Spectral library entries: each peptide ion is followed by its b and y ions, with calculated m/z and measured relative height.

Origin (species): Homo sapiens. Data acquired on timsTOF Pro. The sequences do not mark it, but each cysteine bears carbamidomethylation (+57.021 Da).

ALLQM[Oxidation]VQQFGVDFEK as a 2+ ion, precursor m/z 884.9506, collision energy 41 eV
423.224 (9) [y3] 426.271 (90) [b4] 538.251 (99) [y4] 573.307 (53) [b5] 672.375 (82) [b6]
694.341 (41) [y6] 841.409 (56) [y7] 928.492 (100) [b8] 969.468 (84) [y8] 1097.526 (97) [y9]
1196.595 (51) [y10] 1343.630 (47) [y11]

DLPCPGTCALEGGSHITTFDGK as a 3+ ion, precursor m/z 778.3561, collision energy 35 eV
204.134 (6) [y2] 229.118 (2) [b2] 319.161 (7) [y3] 326.171 (3) [b3] 459.738 (2) [y8 2+]
466.230 (8) [y4] 486.202 (11) [b4] 503.254 (6) [y9 2+] 531.764 (5) [y10 2+] 560.275 (8) [y11 2+]
567.277 (3) [y5] 583.254 (3) [b5] 624.796 (4) [y12 2+] 640.276 (1) [b6] 668.325 (13) [y6]
681.338 (1) [y13 2+] 716.857 (2) [y14 2+] 741.324 (1) [b7] 781.409 (4) [y7] 796.872 (7) [y15 2+]
833.372 (2) [b16 2+] 847.396 (8) [y16 2+] 875.907 (6) [y17 2+] 901.354 (3) [b8] 918.468 (3) [y8]
924.433 (100) [y18 2+] 972.391 (2) [b9] 1004.449 (15) [y19 2+] 1005.500 (4) [y9] 1007.953 (2) [b19 2+]
1052.975 (19) [y20 2+] 1062.521 (2) [y10] 1085.475 (1) [b10] 1109.517 (2) [y21 2+] 1119.543 (6) [y11]
1214.518 (2) [b11] 1248.585 (2) [y12] 1361.670 (2) [y13] 1432.707 (2) [y14] 1592.737 (1) [y15]

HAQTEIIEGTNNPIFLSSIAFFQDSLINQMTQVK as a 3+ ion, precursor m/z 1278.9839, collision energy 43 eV
475.287 (92) [y4] 606.328 (53) [y5] 680.336 (98) [b6] 734.387 (70) [y6] 848.429 (73) [y7]
922.463 (19) [b8] 961.514 (59) [y8] 1033.531 (100) [b19 2+] 1069.050 (91) [b20 2+] 1142.584 (53) [b21 2+]
1276.657 (48) [y11] 1280.148 (99) [b23 2+] 1308.618 (47) [b12] 1404.715 (94) [y12]

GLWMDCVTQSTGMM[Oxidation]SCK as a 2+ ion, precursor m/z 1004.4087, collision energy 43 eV
357.192 (100) [b3] 729.273 (59) [y6] 830.320 (79) [y7] 862.359 (56) [b7] 917.353 (43) [y8]
963.406 (40) [b8] 1045.411 (51) [y9] 1146.459 (65) [y10] 1245.527 (41) [y11]

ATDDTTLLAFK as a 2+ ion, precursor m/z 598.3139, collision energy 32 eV
294.181 (98) [y2] 365.218 (60) [y3] 478.302 (100) [y4] 591.386 (70) [y5] 692.434 (18) [y6]
793.482 (89) [y7] 908.509 (68) [y8] 1023.536 (36) [y9]

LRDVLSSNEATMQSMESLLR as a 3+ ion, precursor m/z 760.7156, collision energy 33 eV
484.288 (57) [b4] 488.319 (46) [y4] 507.764 (88) [b9 2+] 543.283 (90) [b10 2+] 593.807 (62) [b11 2+]
597.372 (46) [b5] 598.294 (100) [y10 2+] 617.362 (43) [y5] 633.813 (72) [y11 2+] 659.327 (87) [b12 2+]
684.404 (66) [b6] 748.402 (83) [y6] 766.872 (88) [b14 2+] 771.436 (38) [b7] 835.434 (65) [y7]
885.479 (43) [b8] 898.930 (7) [y16 2+] 940.430 (16) [b17 2+] 948.464 (18) [y17 2+] 963.493 (85) [y8]
1014.521 (81) [b9] 1085.559 (60) [b10] 1186.606 (59) [b11] 1195.581 (36) [y10] 1266.618 (41) [y11]

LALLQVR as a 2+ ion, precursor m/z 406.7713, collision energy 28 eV
274.187 (16) [y2] 402.246 (24) [y3] 515.330 (64) [y4] 628.414 (100) [y5] 699.451 (72) [y6]

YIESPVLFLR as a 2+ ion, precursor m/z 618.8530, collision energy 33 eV
277.155 (21) [b2] 406.197 (28) [b3] 493.229 (25) [b4] 548.355 (19) [y4] 647.424 (18) [y5]
744.477 (17) [y6] 831.509 (58) [y7] 960.551 (100) [y8] 1073.635 (15) [y9]

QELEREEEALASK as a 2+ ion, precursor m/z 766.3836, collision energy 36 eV
500.235 (87) [b4] 914.421 (100) [b7] 1043.464 (63) [b8] 1114.501 (45) [b9] 1227.585 (76) [b10]
1298.622 (38) [b11]

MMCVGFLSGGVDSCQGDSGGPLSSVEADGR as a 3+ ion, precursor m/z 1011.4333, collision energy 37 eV
347.167 (56) [y3] 418.204 (86) [y4] 423.119 (69) [b3] 522.187 (37) [b4] 547.247 (44) [y5]
646.315 (44) [y6] 702.323 (100) [y15 2+] 733.348 (46) [y7] 766.353 (76) [y16 2+] 820.380 (39) [y8]
839.361 (44) [b7] 889.884 (73) [y18 2+] 926.393 (42) [b8] 947.398 (78) [y19 2+] 1053.953 (16) [y22 2+]
1097.469 (67) [y23 2+] 1139.505 (42) [b11] 1231.591 (29) [y13] 1254.532 (24) [b12] 1256.056 (41) [y26 2+]
1305.590 (49) [y27 2+]